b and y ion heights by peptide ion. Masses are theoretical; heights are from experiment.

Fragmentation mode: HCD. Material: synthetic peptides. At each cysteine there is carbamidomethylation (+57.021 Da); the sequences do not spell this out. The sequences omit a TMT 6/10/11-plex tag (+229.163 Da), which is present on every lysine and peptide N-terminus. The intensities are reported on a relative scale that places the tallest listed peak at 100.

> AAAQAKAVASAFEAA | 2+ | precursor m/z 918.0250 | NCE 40
1. 161.092,5% (y2)
2. 301.207,53% (b1)
3. 372.244,38% (b2)
4. 443.282,35% (b3)
5. 535.840,100% (b7++)
6. 571.340,46% (b4)
7. 585.374,79% (b8++)
8. 620.893,73% (b9++)
9. 642.377,26% (b5)
10. 664.409,86% (b10++)
11. 699.927,47% (b11++)
12. 773.461,17% (b12++)
13. 837.983,18% (b13++)
14. 873.501,3% (b14++)
15. 999.635,16% (b6)
16. 1070.672,15% (b7)
17. 1169.741,9% (b8)
18. 1193.673,3% (y10)
19. 1240.778,4% (b9)

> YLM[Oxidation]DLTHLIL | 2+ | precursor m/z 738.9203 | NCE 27
1. 495.329,5% (y4)
2. 560.289,73% (b7++)
3. 596.377,1% (y5)
4. 616.831,100% (b8++)
5. 673.373,63% (b9++)
6. 709.461,1% (y6)
7. 768.380,5% (b4)
8. 881.464,3% (b5)
9. 982.512,10% (b6)
10. 1119.571,2% (b7)

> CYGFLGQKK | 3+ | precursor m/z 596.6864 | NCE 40
1. 367.270,9% (y2++)
2. 376.276,100% (y1)
3. 390.201,80% (b1)
4. 431.300,9% (y3++)
5. 459.810,30% (y4++)
6. 516.352,34% (y5++)
7. 553.264,26% (b2)
8. 589.887,11% (y6++)
9. 610.286,48% (b3)
10. 618.397,35% (y7++)
11. 699.929,39% (y8++)
12. 706.892,14% (b8++)
13. 733.534,15% (y2)
14. 757.354,66% (b4)
15. 861.592,4% (y3)
16. 870.438,34% (b5)
17. 918.614,42% (y4)
18. 927.460,21% (b6)
19. 1031.698,16% (y5)
20. 1055.518,20% (b7)
21. 1235.788,12% (y7)
22. 1398.851,4% (y8)

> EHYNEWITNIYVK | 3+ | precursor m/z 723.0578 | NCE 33
1. 330.171,4% (b3++)
2. 359.213,3% (b1)
3. 376.276,51% (y1)
4. 387.193,22% (b4++)
5. 451.714,94% (b5++)
6. 475.344,58% (y2)
7. 496.272,13% (b2)
8. 544.754,77% (b6++)
9. 601.296,30% (b7++)
10. 638.407,100% (y3)
11. 651.819,10% (b8++)
12. 659.335,10% (b3)
13. 708.841,11% (b9++)
14. 751.492,18% (y4)
15. 765.383,9% (b10++)
16. 773.378,8% (b4)
17. 865.534,15% (y5)
18. 902.421,28% (b5)
19. 966.582,22% (y6)
20. 1079.666,4% (y7)
21. 1088.500,11% (b6)
22. 1201.584,5% (b7)

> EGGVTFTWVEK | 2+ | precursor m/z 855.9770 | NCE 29
1. 359.213,57% (b1)
2. 376.276,100% (y1)
3. 416.234,14% (b2)
4. 473.256,14% (b3)
5. 505.318,71% (y2)
6. 572.324,71% (b4)
7. 604.387,57% (y3)
8. 673.372,43% (b5)
9. 790.466,43% (y4)
10. 820.440,43% (b6)
11. 891.514,57% (y5)
12. 921.488,43% (b7)
13. 1038.582,43% (y6)
14. 1107.567,29% (b8)
15. 1139.630,57% (y7)
16. 1206.636,43% (b9)
17. 1335.678,71% (b10)
18. 1352.741,57% (y10)

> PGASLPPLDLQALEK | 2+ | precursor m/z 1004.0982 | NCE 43
1. 327.223,2% (b1)
2. 376.276,42% (y1)
3. 384.244,25% (b2)
4. 455.282,51% (b3)
5. 505.318,20% (y2)
6. 542.314,100% (b4)
7. 618.402,14% (y3)
8. 655.398,38% (b5)
9. 676.903,3% (y10++)
10. 689.440,14% (y4)
11. 752.450,3% (b6)
12. 817.498,5% (y5)
13. 849.503,1% (b7)
14. 930.582,8% (y6)
15. 1045.609,2% (y7)
16. 1077.614,5% (b9)
17. 1190.698,1% (b10)
18. 1255.746,3% (y9)
19. 1352.799,7% (y10)